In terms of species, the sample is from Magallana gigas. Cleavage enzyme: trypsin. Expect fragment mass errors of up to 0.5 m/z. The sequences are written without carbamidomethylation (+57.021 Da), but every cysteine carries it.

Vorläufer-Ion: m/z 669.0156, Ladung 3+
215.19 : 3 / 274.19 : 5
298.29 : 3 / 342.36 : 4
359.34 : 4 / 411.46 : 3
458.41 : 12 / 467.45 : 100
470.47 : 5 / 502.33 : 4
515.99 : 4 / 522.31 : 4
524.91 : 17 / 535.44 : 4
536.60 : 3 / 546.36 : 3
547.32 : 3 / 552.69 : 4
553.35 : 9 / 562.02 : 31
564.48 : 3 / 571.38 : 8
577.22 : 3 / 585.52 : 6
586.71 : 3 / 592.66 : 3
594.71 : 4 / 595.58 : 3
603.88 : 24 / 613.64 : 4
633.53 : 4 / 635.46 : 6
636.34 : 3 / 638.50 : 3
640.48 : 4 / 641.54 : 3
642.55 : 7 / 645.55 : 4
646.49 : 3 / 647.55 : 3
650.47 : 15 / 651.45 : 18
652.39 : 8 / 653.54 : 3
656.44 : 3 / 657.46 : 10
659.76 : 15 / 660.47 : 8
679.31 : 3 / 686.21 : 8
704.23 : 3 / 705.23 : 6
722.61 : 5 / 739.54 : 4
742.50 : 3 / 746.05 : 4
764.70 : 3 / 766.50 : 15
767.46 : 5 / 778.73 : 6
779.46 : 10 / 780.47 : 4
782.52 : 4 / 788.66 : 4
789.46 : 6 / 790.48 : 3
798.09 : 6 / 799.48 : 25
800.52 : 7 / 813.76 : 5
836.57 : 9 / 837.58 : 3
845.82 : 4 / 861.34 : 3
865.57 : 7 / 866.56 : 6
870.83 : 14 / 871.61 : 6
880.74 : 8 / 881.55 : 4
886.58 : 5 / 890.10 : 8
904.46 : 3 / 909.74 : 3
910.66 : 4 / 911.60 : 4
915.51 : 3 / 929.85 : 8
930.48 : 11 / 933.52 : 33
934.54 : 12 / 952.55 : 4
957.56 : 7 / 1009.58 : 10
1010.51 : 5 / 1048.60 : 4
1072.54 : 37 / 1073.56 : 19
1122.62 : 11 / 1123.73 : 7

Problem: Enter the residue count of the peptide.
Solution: 19 residues.

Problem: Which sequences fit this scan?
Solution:
- LLAICDISADPGGSIEFVK	99%

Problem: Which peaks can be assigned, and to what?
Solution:
522.31  y_4
635.46  y_5
779.46  y_7
836.57  y_8
933.52  y_9
467.45  y_9^2+
1048.60  y_10
524.91  y_10^2+
603.88  y_12^2+
660.47  y_13^2+
298.29  b_3
571.38  b_5
799.48  b_7
886.58  b_8
957.56  b_9
1072.54  b_10
929.85  b_18^2+
458.41  y_9-H2O^2+
651.45  y_13-H2O^2+
553.35  b_5-H2O
686.21  b_14^2+ or b_6
636.34  y_5 isotope
780.47  y_7 isotope
800.52  b_7 isotope
837.58  y_8 isotope
934.54  y_9 isotope
1073.56  b_10 isotope

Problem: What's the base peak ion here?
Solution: The peak at m/z 467.45 comes from y_9^2+, that is, the last 9 residues (PGGSIEFVK), charge 2+.